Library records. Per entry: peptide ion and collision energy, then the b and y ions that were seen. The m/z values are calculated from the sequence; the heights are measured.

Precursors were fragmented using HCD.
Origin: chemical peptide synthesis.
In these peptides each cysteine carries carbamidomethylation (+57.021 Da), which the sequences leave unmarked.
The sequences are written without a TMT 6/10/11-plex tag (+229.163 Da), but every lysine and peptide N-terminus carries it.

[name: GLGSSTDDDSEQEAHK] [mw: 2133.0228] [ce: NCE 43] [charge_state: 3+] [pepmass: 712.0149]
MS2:
- 1293.564 (4) b11;
- 1164.522 (6) b10;
- 1077.490 (17) b9;
- 1057.548 (1) y7;
- 970.516 (1) y6;
- 962.463 (13) b8;
- 847.436 (16) b7;
- 841.473 (4) y5;
- 732.409 (10) b6;
- 713.414 (14) y4;
- 631.361 (22) b5;
- 584.372 (32) y3;
- 544.329 (31) b4;
- 529.277 (1) y7^2+;
- 513.335 (54) y2;
- 457.297 (21) b3;
- 421.240 (1) y5^2+;
- 400.276 (18) b2;
- 376.276 (100) y1;
- 357.211 (5) y4^2+;
- 292.690 (9) y3^2+;
- 287.192 (14) b1;
- 257.171 (41) y2^2+
$$$$

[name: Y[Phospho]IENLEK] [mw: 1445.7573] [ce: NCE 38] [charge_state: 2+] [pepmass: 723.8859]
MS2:
- 1071.496 (36) b6;
- 974.572 (21) y6;
- 942.453 (22) b5;
- 861.488 (26) y5;
- 829.369 (35) b4;
- 732.445 (31) y4;
- 618.402 (22) y3;
- 586.284 (22) b2;
- 505.318 (32) y2;
- 473.200 (64) b1;
- 376.276 (100) y1
$$$$

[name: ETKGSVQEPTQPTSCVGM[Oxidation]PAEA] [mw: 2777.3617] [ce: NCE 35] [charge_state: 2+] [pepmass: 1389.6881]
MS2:
- 1643.901 (28) b11;
- 1515.842 (6) b10;
- 1317.741 (100) b8;
- 1196.598 (15) b18^2+;
- 1188.699 (42) b7;
- 1135.476 (11) y11;
- 1123.080 (32) b17^2+;
- 1094.570 (14) b16^2+;
- 1060.640 (28) b6;
- 1045.035 (11) b15^2+;
- 965.020 (7) b14^2+;
- 961.572 (22) b5;
- 921.504 (14) b13^2+;
- 874.540 (8) b4;
- 850.343 (5) y8;
- 822.454 (66) b11^2+;
- 817.518 (13) b3;
- 534.223 (7) y5;
- 387.187 (55) y4;
- 359.213 (6) b1;
- 290.135 (7) y3;
- 219.098 (4) y2
$$$$

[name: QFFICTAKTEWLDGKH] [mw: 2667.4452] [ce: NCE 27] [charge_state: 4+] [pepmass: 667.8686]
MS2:
- 1050.055 (25) b13^2+;
- 842.960 (50) b10^2+;
- 838.466 (75) b15^3+;
- 765.450 (25) b4;
- 685.383 (50) y4;
- 652.366 (50) b3;
- 570.356 (25) y3;
- 492.777 (25) y6^2+;
- 343.195 (25) y4^2+;
- 285.682 (100) y3^2+;
- 156.077 (75) y1
$$$$

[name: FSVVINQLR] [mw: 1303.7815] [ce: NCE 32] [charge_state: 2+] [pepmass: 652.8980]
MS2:
- 1130.677 (35) b8;
- 1017.593 (46) b7;
- 928.557 (100) y8;
- 889.534 (32) b6;
- 841.525 (31) y7;
- 775.492 (51) b5;
- 742.457 (32) y6;
- 662.407 (89) b4;
- 643.389 (24) y5;
- 563.339 (38) b3;
- 530.305 (10) y4;
- 464.271 (17) b2;
- 377.239 (34) b1;
- 288.203 (4) y2;
- 175.119 (59) y1
$$$$

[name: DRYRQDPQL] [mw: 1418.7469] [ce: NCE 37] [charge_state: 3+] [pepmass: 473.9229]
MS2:
- 580.804 (9) b7^2+;
- 532.278 (100) b6^2+;
- 474.764 (21) b5^2+;
- 410.735 (18) b4^2+;
- 357.213 (26) y3;
- 345.197 (18) b1;
- 260.160 (11) y2;
- 251.153 (4) b2^2+;
- 132.102 (7) y1
$$$$

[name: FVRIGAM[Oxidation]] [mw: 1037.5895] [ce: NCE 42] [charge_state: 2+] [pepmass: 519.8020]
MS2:
- 476.307 (100) b2;
- 437.279 (29) b6^2+;
- 407.196 (8) y4;
- 401.760 (37) b5^2+;
- 377.239 (100) b1;
- 294.112 (13) y3;
- 237.090 (24) y2;
- 166.053 (87) y1
$$$$

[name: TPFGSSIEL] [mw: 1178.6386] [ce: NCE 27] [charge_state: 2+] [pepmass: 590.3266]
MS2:
- 1048.551 (23) b8;
- 919.509 (76) b7;
- 849.435 (1) y8;
- 806.425 (100) b6;
- 719.393 (23) b5;
- 632.361 (11) b4;
- 575.339 (14) b3;
- 374.229 (3) y3;
- 331.218 (9) b1;
- 261.145 (20) y2;
- 132.102 (14) y1
$$$$

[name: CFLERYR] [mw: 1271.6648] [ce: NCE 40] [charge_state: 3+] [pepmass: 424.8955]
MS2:
- 779.396 (4) b4;
- 650.353 (7) b3;
- 537.269 (34) b2;
- 442.243 (11) y6^2+;
- 390.201 (100) b1;
- 368.709 (9) y5^2+;
- 338.182 (28) y2;
- 247.645 (12) y3^2+;
- 175.119 (88) y1
$$$$

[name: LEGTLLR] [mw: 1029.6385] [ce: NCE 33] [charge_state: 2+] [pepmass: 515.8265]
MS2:
- 856.534 (13) b6;
- 743.450 (23) b5;
- 688.399 (7) y6;
- 630.366 (13) b4;
- 559.356 (11) y5;
- 529.318 (2) b3;
- 472.297 (12) b2;
- 401.287 (1) y3;
- 343.254 (12) b1;
- 288.203 (3) y2;
- 175.119 (100) y1
$$$$

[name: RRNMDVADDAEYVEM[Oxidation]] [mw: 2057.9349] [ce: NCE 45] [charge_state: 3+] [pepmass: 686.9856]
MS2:
- 833.396 (2) b12^2+;
- 751.865 (15) b11^2+;
- 687.343 (13) b10^2+;
- 651.825 (76) b9^2+;
- 594.311 (54) b8^2+;
- 536.798 (9) b7^2+;
- 501.279 (8) b6^2+;
- 451.745 (81) b5^2+;
- 394.232 (7) b4^2+;
- 386.271 (5) b1;
- 328.711 (4) b3^2+;
- 295.096 (5) y2;
- 271.690 (2) b2^2+;
- 166.053 (100) y1
$$$$

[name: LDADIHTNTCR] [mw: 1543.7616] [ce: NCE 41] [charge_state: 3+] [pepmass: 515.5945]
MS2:
- 901.431 (1) y7;
- 788.347 (9) y6;
- 757.429 (12) b5;
- 651.288 (47) y5;
- 644.345 (100) b4;
- 550.240 (16) y4;
- 529.318 (11) b3;
- 458.281 (22) b2;
- 447.748 (1) b6^2+;
- 436.197 (6) y3;
- 394.677 (9) y6^2+;
- 343.254 (5) b1;
- 335.150 (3) y2;
- 175.119 (12) y1
$$$$

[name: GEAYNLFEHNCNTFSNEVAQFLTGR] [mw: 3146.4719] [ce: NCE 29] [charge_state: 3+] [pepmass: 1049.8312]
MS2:
- 1857.855 (20) y16;
- 1743.812 (28) y15;
- 1583.781 (24) y14;
- 1469.738 (20) y13;
- 1404.675 (8) b10;
- 1368.691 (48) y12;
- 1351.611 (8) b21^2+;
- 1290.632 (20) b9;
- 1278.077 (12) b20^2+;
- 1221.622 (60) y11;
- 1214.047 (12) b19^2+;
- 1178.529 (20) b18^2+;
- 1153.573 (100) b8;
- 1136.016 (4) y19^2+;
- 1134.590 (24) y10;
- 1128.995 (28) b17^2+;
- 1064.473 (12) b16^2+;
- 1062.482 (4) y18^2+;
- 1024.530 (44) b7;
- 1020.547 (20) y9;
- 1007.452 (8) b15^2+;
- 997.961 (32) y17^2+;
- 963.936 (16) b14^2+;
- 891.505 (28) y8;
- 890.402 (20) b13^2+;
- 877.462 (56) b6;
- 839.878 (28) b12^2+;
- 792.436 (48) y7;
- 782.856 (28) b11^2+;
- 764.378 (48) b5;
- 721.399 (24) y6;
- 702.841 (48) b10^2+;
- 650.335 (16) b4;
- 645.819 (40) b9^2+;
- 593.341 (28) y5;
- 487.271 (12) b3;
- 446.272 (20) y4;
- 416.234 (8) b2;
- 333.188 (20) y3;
- 287.192 (4) b1;
- 232.140 (16) y2;
- 175.119 (12) y1
$$$$